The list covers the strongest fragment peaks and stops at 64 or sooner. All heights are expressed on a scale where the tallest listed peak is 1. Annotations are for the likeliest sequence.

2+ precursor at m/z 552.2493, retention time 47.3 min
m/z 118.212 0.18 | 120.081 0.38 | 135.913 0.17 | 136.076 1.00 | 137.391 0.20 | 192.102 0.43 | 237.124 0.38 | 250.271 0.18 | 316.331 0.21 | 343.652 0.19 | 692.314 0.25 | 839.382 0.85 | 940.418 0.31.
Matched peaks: 692.31 y6, 839.38 y7 +F, 940.42 y8 +T, 237.12 a2, 120.08 imm F, 136.08 imm Y
Possible identities: {"YTFTEEGEK": "90%"}
Modified residues: none
Formula: C49H70N10O19
Calculated monoisotopic mass: 1102.4819 Da
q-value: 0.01
Order taken from the database: T4-K9

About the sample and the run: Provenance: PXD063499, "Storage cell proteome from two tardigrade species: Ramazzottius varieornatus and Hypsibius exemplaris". Species in the dataset: Ramazzottius varieornatus and Hypsibius exemplaris. The sample: material: storage cells; treatment: starved 48 h. Protease for the digest: trypsin. The fragmentation method was HCD, and the measurements were made on Orbitrap Exploris 480.